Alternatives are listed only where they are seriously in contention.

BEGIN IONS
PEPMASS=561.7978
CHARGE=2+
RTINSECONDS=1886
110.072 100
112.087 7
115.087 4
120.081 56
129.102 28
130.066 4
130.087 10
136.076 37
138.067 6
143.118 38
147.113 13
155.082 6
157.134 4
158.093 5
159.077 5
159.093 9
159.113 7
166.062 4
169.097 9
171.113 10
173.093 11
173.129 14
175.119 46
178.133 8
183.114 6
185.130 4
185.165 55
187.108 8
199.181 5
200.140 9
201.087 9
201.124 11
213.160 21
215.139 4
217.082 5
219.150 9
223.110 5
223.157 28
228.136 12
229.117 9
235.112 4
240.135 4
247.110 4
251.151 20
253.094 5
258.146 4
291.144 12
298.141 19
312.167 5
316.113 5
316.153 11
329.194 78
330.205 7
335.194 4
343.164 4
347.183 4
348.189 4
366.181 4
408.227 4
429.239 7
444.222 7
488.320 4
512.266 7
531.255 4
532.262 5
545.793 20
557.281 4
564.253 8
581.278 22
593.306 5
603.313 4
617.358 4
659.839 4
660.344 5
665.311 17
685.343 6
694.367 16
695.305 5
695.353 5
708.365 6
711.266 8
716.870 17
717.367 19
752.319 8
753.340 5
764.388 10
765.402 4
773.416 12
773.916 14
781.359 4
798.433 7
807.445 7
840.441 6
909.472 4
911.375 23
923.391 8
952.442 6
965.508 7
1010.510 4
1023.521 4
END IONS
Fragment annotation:
| m/z | ion |
|---|---|
| 175.119 | y1 |
| 329.194 | y3 |
| 444.222 | y4 |
| 581.278 | y5 |
| 291.144 | y5^2 |
| 694.367 | y6 |
| 807.445 | y7 |
| 1023.521 | y9 |
| 512.266 | y9^2 |
| 187.108 | b2 |
| 316.153 | b3 |
| 429.239 | b4 |
| 158.093 | y1-17 |
| 312.167 | y3-17 |
| 564.253 | y5-17 |
| 169.097 | b2-18 |
| 298.141 | b3-18 |
| 159.113 | a2 |
| 366.181 | internal-IHD |
| 110.072 | imm H |
| 112.087 | imm R-17 |
Candidates, best first:
- VSEIIHDPGR (confident)
PTMs: none
Error: -1.7 ppm
Matched intensity: 33%
Cleavages seen: 8 of 9
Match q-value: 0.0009
Observed mass: 1121.581 Da

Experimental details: Proteins were digested with trypsin. Fragmentation = HCD.